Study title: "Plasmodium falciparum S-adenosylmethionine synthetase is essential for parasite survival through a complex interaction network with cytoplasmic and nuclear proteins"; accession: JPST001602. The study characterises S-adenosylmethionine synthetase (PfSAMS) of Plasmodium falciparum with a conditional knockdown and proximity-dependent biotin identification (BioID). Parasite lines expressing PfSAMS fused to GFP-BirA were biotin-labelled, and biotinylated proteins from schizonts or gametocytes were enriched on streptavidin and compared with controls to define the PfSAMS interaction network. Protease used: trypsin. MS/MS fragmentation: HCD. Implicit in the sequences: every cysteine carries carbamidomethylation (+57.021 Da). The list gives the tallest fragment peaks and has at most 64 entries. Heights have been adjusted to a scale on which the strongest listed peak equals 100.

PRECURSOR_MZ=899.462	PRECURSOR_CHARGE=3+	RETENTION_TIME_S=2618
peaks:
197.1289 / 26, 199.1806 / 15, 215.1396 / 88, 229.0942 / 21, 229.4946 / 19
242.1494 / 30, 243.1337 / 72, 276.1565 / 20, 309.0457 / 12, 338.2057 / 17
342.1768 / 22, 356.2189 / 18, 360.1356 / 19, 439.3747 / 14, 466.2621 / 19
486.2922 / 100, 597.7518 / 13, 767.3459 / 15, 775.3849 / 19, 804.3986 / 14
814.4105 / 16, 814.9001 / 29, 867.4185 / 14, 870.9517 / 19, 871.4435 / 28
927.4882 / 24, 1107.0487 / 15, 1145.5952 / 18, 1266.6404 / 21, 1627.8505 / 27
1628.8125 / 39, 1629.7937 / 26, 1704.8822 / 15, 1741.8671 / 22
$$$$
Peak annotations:
| m/z | ion |
|---|---|
| 276.16 | y2 |
| 486.29 | y4 |
| 1266.64 | y11 |
| 814.41 | y14++ |
| 870.95 | y15++ |
| 927.49 | y16++ |
| 1107.05 | y19++ |
| 243.13 | b2 |
| 356.22 | b3 |
| 338.21 | b3-H2O |
| 466.26 | b4-H2O |
| 215.14 | a2 |
| 197.13 | internal-VP |
| 229.09 | internal-NN |
| 242.15 | internal-IQ |
| 342.18 | internal-NNL |
| 360.14 | internal-MNN |
Possible identities:
  ELIQMNNLIFDVSDHLDNVPIEK, good
Mods: none; Theoretical neutral mass: 2695.3527 Da; Explained intensity: 62%; Backbone bonds with an ion: 9 of 22; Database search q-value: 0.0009; Precursor neutral mass: 2695.364 Da; Order not shown by the fragments: E1-L2, M5-N7, F10-V12, S13-V19, P20-I21, E22-K23